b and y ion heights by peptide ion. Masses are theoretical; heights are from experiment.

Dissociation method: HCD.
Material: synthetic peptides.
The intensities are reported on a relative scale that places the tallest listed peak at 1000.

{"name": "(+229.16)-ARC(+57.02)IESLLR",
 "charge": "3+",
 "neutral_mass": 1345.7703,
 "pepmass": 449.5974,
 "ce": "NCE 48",
 "peakList": [[175.119,1000,"y1"],[229.158,230,"b2 2+"],[288.203,140,"y2"],[301.207,230,"b1"],[309.173,150,"b3 2+"],[365.715,70,"b4 2+"],[401.287,70,"y3"],[430.237,290,"b5 2+"],[457.308,160,"b2"],[473.753,120,"b6 2+"],[488.319,230,"y4"],[530.295,20,"b7 2+"],[617.362,140,"y5"],[730.446,40,"y6"],[859.466,30,"b5"],[890.476,30,"y7"],[946.498,20,"b6"]]}

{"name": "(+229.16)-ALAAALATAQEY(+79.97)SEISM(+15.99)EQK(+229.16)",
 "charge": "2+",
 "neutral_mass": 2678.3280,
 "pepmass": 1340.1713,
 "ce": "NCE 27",
 "peakList": [[301.207,250,"b1"],[376.276,610,"y1"],[414.291,320,"b2"],[485.328,430,"b3"],[504.334,320,"y2"],[556.366,400,"b4"],[627.403,700,"b5"],[740.487,990,"b6"],[811.524,1000,"b7"],[867.444,670,"y5"],[912.572,580,"b8"],[980.528,310,"y6"],[983.609,390,"b9"],[1111.667,280,"b10"],[1439.633,200,"y9"],[1699.814,240,"b14"],[1767.771,170,"y12"],[1812.898,300,"b15"],[1868.819,220,"y13"],[1939.856,190,"y14"]]}

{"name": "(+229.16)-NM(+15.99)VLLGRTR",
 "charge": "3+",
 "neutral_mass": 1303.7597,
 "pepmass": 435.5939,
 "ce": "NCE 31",
 "peakList": [[175.119,500,"y1"],[344.213,500,"b1"],[489.289,500,"y4"],[491.249,1000,"b2"],[590.317,1000,"b3"],[602.373,500,"y5"]]}

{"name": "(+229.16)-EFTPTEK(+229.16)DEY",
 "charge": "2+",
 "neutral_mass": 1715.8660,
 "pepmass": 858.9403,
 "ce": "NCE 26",
 "peakList": [[359.213,220,"b1"],[506.281,220,"b2"],[607.329,430,"b3"],[646.369,150,"b7 2+"],[703.882,1000,"b8 2+"],[704.382,310,"b4"],[768.403,450,"b9 2+"],[783.409,150,"y4"],[805.429,50,"b5"],[912.451,60,"y5"],[934.472,130,"b6"],[1110.552,680,"y7"],[1211.599,230,"y8"],[1358.668,300,"y9"]]}

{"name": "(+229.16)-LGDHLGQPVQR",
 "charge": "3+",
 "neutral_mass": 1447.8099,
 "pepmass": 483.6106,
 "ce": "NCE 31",
 "peakList": [[175.119,90,"y1"],[250.153,50,"y4 2+"],[303.178,40,"y2"],[326.684,600,"b4 2+"],[343.254,20,"b1"],[383.226,80,"b5 2+"],[400.276,20,"b2"],[402.246,40,"y3"],[411.737,170,"b6 2+"],[467.764,20,"y8 2+"],[475.766,170,"b7 2+"],[499.299,640,"y4"],[515.303,900,"b3"],[573.827,10,"b9 2+"],[627.357,100,"y5"],[652.362,580,"b4"],[684.379,1000,"y6"],[765.446,20,"b5"],[797.463,200,"y7"],[822.467,50,"b6"],[950.526,30,"b7"]]}

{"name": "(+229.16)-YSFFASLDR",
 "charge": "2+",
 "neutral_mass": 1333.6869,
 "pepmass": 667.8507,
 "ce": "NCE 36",
 "peakList": [[175.119,1000,"y1"],[290.146,40,"y2"],[393.234,220,"b1"],[403.230,30,"y3"],[480.266,140,"b2"],[490.262,40,"y4"],[561.299,50,"y5"],[627.334,220,"b3"],[708.367,60,"y6"],[774.402,190,"b4"],[845.440,160,"b5"],[855.436,60,"y7"],[932.472,140,"b6"],[942.468,170,"y8"],[1045.556,20,"b7"],[1160.583,150,"b8"]]}

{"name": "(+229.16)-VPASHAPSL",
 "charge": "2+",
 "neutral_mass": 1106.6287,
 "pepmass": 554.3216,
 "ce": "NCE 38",
 "peakList": [[110.071,800,"imm H"],[132.102,20,"y1"],[219.134,300,"y2"],[316.187,1000,"y3"],[329.239,590,"b1"],[361.213,840,"b5 2+"],[387.224,100,"y4"],[396.732,300,"b6 2+"],[426.291,20,"b2"],[445.258,20,"b7 2+"],[488.774,20,"b8 2+"],[497.328,110,"b3"],[584.361,520,"b4"],[721.419,290,"b5"],[779.405,10,"y8"],[792.457,180,"b6"]]}

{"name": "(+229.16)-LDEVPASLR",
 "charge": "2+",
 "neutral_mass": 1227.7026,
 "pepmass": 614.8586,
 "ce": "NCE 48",
 "peakList": [[175.119,880,"y1"],[288.203,110,"y2"],[343.254,180,"b1"],[375.235,70,"y3"],[446.272,40,"y4"],[458.281,800,"b2"],[543.325,250,"y5"],[587.324,1000,"b3"],[642.393,170,"y6"],[686.392,390,"b4"],[771.436,170,"y7"],[783.445,40,"b5"],[854.482,40,"b6"],[886.463,40,"y8"],[941.514,10,"b7"]]}

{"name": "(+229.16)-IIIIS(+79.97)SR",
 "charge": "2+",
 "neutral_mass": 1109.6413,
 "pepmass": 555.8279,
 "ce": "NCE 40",
 "peakList": [[175.119,690,"y1"],[262.151,380,"y2"],[343.254,1000,"b1"],[456.338,950,"b2"],[569.422,830,"b3"],[682.506,100,"b4"]]}

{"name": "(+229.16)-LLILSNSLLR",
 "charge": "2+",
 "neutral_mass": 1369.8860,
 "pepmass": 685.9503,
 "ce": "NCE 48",
 "peakList": [[175.119,1000,"y1"],[288.203,60,"y2"],[343.254,930,"b1"],[401.287,90,"y3"],[456.338,990,"b2"],[488.319,70,"y4"],[569.422,730,"b3"],[682.506,340,"b4"],[689.394,110,"y6"],[769.539,200,"b5"],[802.478,110,"y7"],[883.581,80,"b6"],[915.562,120,"y8"],[1028.646,170,"y9"]]}

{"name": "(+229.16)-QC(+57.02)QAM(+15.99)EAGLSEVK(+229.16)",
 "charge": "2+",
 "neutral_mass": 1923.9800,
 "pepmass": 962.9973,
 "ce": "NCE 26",
 "peakList": [[358.229,333,"b1"],[376.276,1000,"y1"],[475.344,667,"y2"],[691.419,333,"y4"],[861.524,333,"y6"],[932.561,333,"y7"]]}

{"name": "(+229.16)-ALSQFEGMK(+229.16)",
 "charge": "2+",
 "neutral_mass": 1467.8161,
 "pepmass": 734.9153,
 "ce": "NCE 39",
 "peakList": [[301.207,1000,"b1"],[376.276,570,"y1"],[414.291,570,"b2"],[501.323,410,"b3"],[507.316,170,"y2"],[564.338,780,"y3"],[629.382,450,"b4"],[693.380,340,"y4"],[776.450,260,"b5"],[840.449,380,"y5"],[905.493,360,"b6"],[962.514,250,"b7"],[968.507,170,"y6"],[1055.539,440,"y7"],[1093.555,150,"b8"],[1168.623,250,"y8"]]}

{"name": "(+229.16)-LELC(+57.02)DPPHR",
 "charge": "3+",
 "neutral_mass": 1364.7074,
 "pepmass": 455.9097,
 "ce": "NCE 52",
 "peakList": [[156.593,10,"y2 2+"],[175.119,660,"y1"],[205.119,40,"y3 2+"],[253.645,10,"y4 2+"],[312.178,170,"y2"],[343.254,720,"b1"],[409.231,400,"y3"],[472.297,1000,"b2"],[506.283,250,"y4"],[585.381,70,"b3"]]}